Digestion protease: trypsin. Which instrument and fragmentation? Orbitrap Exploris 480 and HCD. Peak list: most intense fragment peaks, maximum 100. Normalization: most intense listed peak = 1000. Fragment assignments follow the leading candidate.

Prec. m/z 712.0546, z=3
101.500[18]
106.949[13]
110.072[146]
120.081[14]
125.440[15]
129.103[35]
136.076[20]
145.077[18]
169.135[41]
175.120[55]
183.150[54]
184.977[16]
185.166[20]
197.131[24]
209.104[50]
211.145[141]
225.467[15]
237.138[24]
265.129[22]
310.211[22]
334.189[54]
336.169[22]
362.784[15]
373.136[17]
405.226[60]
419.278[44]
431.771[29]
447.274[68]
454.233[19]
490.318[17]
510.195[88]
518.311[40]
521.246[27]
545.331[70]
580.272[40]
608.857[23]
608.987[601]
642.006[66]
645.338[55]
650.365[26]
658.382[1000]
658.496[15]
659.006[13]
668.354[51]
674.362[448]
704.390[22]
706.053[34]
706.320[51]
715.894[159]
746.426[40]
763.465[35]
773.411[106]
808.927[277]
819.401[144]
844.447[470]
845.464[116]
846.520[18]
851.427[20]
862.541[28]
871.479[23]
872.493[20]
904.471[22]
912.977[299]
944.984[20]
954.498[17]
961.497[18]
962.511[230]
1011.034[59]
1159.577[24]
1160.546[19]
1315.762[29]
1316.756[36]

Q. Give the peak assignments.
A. 175.120 -> y1, 763.465 -> y6, 862.541 -> y7, 431.771 -> y7++, 545.331 -> y9++, 1315.762 -> y11, 658.382 -> y11++, 715.894 -> y12++, 773.411 -> y13++, 808.927 -> y14++, 844.447 -> y15++, 912.977 -> y16++, 608.987 -> y16+++, 962.511 -> y17++, 642.006 -> y17+++, 1011.034 -> y18++, 674.362 -> y18+++, 211.145 -> b2, 310.211 -> b3, 447.274 -> b4, 518.311 -> b5, 819.401 -> b8, 580.272 -> b11++, 746.426 -> y6-NH3, 904.471 -> y16-NH3++, 183.150 -> a2, 419.278 -> a4, 490.318 -> a5, 706.053 -> parent-H2O+++, 169.135 -> PV-CO internal, 197.131 -> PV internal, 209.104 -> HA internal, 237.138 -> VH internal, 334.189 -> PVH internal, 373.136 -> AADD internal, 405.226 -> PVHA internal, 454.233 -> PENI internal, 110.072 -> H immonium, 136.076 -> Y immonium, 1316.756 -> y11 iso1

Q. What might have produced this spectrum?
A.
- IPVHAADDPENIVGIVYRR | 0.99